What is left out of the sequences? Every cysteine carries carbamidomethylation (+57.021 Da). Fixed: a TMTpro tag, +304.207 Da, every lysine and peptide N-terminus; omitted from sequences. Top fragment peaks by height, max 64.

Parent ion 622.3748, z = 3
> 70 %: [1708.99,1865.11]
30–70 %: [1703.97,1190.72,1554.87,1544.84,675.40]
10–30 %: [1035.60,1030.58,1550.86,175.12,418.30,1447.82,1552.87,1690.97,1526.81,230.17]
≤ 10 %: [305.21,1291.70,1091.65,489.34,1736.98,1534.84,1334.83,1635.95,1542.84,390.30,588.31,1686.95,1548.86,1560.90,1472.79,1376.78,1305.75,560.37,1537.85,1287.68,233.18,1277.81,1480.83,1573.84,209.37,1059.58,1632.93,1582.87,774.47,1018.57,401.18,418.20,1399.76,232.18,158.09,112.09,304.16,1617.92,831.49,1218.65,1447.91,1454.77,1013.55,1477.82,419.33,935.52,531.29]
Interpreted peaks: no assignments
Top hit: no reliable match
Precursor neutral mass: 1864.103 Da

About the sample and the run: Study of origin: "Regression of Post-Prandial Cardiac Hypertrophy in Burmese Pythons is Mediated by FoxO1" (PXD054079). Sample from Python bivittatus. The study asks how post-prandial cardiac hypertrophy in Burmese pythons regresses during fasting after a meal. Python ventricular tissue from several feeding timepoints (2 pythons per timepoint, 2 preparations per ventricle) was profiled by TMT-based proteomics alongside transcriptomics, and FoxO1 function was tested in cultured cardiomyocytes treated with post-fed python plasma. Experimental condition: material: heart ventricle tissue; mixed: pooled feeding timepoints (TMT multiplex). The proteins were cleaved with trypsin. Instrument for these spectra: Q Exactive HF-X. Fragment peaks have been charge-reduced to 1+ wherever their charge could be determined.